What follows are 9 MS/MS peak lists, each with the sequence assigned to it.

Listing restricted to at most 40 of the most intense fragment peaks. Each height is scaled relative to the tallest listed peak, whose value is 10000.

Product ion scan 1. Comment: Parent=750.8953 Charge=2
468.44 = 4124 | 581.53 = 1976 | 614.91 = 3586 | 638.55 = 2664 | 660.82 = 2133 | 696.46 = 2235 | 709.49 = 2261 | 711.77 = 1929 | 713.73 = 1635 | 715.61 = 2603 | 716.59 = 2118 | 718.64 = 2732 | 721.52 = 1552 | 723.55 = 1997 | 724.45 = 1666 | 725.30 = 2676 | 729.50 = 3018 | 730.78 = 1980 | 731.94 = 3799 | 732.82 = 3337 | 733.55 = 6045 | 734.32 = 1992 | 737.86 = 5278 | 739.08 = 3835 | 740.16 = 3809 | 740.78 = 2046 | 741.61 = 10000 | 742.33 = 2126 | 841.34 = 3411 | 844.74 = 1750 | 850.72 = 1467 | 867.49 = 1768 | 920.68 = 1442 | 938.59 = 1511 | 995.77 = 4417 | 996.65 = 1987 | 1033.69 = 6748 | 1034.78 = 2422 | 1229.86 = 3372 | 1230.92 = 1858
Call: AAQEYAASAGLPVPR
ID confidence: 0.99
Fragment ions:
parent-H2O++ 741.61
b11 1033.69
y4 468.44
b13 1229.86
y6 638.55
y14++ 715.61
b11 M+1 1034.78
y7 709.49
y5 581.53
y9 867.49
y10 938.59
b10 or y10-H2O 920.68

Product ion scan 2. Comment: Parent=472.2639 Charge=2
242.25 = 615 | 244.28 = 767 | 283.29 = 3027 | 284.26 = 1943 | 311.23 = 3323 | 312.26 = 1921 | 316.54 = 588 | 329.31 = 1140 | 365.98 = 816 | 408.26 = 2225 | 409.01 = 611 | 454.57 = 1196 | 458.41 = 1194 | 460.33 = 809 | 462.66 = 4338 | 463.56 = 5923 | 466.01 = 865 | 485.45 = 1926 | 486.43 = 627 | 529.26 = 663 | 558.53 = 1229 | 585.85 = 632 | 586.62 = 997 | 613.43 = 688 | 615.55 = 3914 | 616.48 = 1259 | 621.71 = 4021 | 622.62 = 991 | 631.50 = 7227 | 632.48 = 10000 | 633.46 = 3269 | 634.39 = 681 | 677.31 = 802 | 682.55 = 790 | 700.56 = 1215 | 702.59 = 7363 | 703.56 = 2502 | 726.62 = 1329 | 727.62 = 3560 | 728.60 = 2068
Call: AGISGGGSLPK
ID confidence: 0.99
Fragment ions:
y8 702.59
parent-H2O++ 463.56
y7 615.55
y8 M+1 703.56
y7 M+1 616.48
y6 558.53
b9 700.56
b4 329.31
b9-H2O 682.55
y2 244.28
b3 242.25

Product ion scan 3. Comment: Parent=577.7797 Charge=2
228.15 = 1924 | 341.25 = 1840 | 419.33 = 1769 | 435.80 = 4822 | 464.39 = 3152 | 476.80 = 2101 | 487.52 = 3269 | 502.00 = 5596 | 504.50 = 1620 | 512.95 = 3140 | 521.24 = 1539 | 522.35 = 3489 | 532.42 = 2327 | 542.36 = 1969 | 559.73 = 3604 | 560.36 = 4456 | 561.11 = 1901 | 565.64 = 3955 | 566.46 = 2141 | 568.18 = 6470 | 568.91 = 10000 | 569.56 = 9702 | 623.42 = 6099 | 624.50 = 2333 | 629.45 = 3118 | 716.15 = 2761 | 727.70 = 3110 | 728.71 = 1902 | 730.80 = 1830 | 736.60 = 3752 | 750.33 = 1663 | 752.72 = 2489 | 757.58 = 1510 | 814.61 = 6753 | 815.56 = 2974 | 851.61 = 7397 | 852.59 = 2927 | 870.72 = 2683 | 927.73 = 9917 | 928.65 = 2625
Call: FGVDLTEM(ox)AR
ID confidence: 0.99
Fragment ions:
parent-H2O++ 568.91
y7 851.61
y5 623.42
y6 736.60
y4 522.35
y7 M+1 852.59
y5 M+1 624.50
b5 532.42
y2-H2O 228.15
b4 419.33

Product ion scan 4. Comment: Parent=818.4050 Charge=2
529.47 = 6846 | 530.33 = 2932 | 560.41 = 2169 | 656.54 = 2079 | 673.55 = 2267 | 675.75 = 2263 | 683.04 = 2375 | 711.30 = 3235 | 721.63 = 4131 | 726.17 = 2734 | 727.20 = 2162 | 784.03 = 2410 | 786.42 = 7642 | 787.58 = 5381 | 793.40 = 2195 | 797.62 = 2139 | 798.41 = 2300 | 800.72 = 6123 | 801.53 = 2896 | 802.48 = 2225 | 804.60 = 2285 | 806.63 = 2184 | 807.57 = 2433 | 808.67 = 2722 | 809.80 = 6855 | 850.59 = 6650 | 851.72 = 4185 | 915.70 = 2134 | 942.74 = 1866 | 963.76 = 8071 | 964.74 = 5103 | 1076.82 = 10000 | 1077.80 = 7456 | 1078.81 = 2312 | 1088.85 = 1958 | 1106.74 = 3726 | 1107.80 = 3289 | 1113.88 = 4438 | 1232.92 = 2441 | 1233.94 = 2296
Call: GQM(ox)AGVLLEDSSSGIR
ID confidence: 0.90
Fragment ions:
y10 1076.82
y9 963.76
y10 M+1 1077.80
parent-H2O++ 809.80
y8 850.59
y9 M+1 964.74
y8 M+1 851.72
y7 721.63
y14++ 726.17
y12 1232.92
y12 M+1 1233.94
b7 673.55
b6 560.41
b9 915.70
b7-NH3 656.54

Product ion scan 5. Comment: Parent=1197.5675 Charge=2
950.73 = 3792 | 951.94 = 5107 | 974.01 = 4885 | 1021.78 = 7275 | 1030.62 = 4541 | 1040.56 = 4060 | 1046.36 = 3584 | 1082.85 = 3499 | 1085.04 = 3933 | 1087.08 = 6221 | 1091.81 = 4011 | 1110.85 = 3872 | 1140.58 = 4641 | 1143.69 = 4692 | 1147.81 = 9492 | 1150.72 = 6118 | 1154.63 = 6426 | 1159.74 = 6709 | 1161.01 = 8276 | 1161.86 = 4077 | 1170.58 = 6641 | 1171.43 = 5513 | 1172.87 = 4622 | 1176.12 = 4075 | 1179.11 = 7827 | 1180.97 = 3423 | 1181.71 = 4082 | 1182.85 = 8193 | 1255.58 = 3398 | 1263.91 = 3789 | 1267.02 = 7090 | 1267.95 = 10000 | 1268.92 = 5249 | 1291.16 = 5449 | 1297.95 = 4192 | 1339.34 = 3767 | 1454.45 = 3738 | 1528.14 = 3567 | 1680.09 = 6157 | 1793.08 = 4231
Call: LTDSAVQEGETLEAETM(ox)LPSEK
ID confidence: 0.90
Fragment ions:
y9 1021.78
y15 1680.09
y10 1150.72
b10 1030.62
y8 950.73
y11 1263.91

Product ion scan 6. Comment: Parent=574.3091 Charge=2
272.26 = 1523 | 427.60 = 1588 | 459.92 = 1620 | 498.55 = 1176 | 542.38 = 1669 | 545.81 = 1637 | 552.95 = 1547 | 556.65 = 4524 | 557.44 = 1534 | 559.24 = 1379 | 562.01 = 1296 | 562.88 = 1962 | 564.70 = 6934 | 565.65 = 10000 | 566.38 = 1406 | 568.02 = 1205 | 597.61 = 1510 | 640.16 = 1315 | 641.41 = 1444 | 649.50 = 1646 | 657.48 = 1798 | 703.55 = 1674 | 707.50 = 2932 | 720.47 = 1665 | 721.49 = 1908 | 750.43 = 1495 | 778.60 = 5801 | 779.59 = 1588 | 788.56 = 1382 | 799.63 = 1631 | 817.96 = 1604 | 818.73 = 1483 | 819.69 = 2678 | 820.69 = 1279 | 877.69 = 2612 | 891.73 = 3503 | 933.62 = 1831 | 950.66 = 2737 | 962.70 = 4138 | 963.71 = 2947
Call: GQALANEFGIK
ID confidence: 0.98
Fragment ions:
parent-H2O++ 565.65
y7 778.60
y9 962.70
y8 891.73
y9 M+1 963.71
y6 707.50
y7 M+1 779.59

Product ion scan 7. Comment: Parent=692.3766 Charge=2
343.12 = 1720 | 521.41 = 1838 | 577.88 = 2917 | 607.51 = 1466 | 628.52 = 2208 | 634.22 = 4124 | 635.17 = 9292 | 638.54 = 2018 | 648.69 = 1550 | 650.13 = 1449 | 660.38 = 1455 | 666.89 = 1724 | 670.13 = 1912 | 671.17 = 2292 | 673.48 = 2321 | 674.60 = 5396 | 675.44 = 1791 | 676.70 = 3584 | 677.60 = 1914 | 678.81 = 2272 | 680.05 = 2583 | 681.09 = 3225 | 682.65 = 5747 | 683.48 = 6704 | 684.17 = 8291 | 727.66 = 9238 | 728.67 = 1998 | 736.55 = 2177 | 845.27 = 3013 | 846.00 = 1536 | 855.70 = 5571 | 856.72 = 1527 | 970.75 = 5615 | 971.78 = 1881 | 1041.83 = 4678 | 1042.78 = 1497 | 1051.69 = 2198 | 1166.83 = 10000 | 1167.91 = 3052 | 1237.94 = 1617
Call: DNLADKPALIDAK
ID confidence: 0.99
Fragment ions:
b11 1166.83
y12++ 635.17
y7 727.66
parent-H2O++ 683.48
y9 970.75
y8 855.70
y10 1041.83
b11 M+1 1167.91
b10 1051.69
b7-H2O 736.55
y7 M+1 728.67
y9 M+1 971.78
y10++ 521.41
b12 1237.94
y8 M+1 856.72
y10 M+1 1042.78

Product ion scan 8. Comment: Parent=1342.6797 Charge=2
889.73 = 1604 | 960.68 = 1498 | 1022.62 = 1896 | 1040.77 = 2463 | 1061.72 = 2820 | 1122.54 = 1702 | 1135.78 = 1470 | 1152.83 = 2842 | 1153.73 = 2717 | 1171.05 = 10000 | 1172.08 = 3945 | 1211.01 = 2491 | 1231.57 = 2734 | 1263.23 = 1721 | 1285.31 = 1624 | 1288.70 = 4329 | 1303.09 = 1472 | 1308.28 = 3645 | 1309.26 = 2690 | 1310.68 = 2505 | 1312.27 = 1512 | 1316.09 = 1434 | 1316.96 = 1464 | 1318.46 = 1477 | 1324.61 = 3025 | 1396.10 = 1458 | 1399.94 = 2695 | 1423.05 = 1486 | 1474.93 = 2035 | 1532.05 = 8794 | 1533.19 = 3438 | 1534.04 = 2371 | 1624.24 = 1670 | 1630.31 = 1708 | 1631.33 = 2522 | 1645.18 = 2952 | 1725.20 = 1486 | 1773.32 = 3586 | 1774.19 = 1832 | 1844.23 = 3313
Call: SAQQAIEIAGALGWNLTADEVEELR
ID confidence: 0.90
Fragment ions:
y13 1532.05
y11 1288.70
y16 1773.32
y13 M+1 1533.19
y17 1844.23
y14 1645.18
y9 1061.72
b13 1211.01
b11 1040.77
y12 1474.93
b11-H2O 1022.62
y16 M+1 1774.19
b16 1624.24
y7 889.73
y8 960.68
b17 1725.20
b12-H2O or y21++ 1135.78

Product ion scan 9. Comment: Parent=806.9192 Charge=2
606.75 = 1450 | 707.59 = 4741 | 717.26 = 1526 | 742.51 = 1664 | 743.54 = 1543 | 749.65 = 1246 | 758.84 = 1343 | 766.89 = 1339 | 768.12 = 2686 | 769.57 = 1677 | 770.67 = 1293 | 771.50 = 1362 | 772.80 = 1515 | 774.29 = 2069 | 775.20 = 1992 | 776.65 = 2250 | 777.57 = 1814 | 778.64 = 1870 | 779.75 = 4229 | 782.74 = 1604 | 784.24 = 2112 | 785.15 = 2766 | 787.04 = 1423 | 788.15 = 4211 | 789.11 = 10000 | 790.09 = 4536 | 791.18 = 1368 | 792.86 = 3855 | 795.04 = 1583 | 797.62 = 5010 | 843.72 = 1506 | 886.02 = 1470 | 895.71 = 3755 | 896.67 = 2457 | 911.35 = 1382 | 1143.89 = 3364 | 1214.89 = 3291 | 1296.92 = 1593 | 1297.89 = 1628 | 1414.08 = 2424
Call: AQAQAQQQEEAIAVK
ID confidence: 0.90
Fragment ions:
parent-H2O++ 797.62
y13++ 707.59
y10 1143.89
y11 1214.89
y13 1414.08
b12 M+1 1297.89
b12 1296.92

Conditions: The origin of the sample is Selaginella moellendorffii. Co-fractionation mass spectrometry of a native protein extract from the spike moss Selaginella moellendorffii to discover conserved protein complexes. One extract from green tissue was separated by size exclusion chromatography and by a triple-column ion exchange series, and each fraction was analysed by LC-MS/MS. Protease: trypsin. Spectrometer: Orbitrap Fusion Lumos. Fragments were measured at unit resolution, so match them within 0.5 m/z.